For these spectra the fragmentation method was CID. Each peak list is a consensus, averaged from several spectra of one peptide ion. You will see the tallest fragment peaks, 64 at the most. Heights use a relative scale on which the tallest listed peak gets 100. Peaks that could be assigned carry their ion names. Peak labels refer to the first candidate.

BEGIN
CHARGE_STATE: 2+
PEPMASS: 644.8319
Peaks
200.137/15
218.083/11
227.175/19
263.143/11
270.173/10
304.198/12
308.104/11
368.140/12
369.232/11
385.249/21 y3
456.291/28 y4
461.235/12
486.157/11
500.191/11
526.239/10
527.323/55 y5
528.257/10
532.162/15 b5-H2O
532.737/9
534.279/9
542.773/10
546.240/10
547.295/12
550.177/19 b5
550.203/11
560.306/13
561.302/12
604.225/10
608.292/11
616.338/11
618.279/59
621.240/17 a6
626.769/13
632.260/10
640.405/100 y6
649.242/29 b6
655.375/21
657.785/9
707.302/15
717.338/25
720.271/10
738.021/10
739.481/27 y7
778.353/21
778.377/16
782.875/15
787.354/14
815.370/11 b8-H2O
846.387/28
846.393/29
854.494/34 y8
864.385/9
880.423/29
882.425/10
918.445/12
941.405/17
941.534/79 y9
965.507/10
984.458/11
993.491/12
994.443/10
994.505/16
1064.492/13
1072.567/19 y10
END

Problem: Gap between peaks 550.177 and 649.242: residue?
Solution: Observed difference: 99.065. Matching residue: valine (V). Residue mass: 99.068.

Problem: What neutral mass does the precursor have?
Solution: Applying (m/z − 1.00728) × 2 yields 1287.649 Da.

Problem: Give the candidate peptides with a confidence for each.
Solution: SEMSDVLAAPLR 0.99

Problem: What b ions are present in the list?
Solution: b5 and b6.

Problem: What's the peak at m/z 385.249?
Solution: It is y3 at m/z 385.249: the last 3 residues (PLR), charge 1+.

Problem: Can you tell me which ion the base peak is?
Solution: m/z 640.405 = y6; the last 6 residues (LAAPLR), charge 1+.

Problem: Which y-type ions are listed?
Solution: y3, y4, y5, y6, y7, y8, y9 and y10.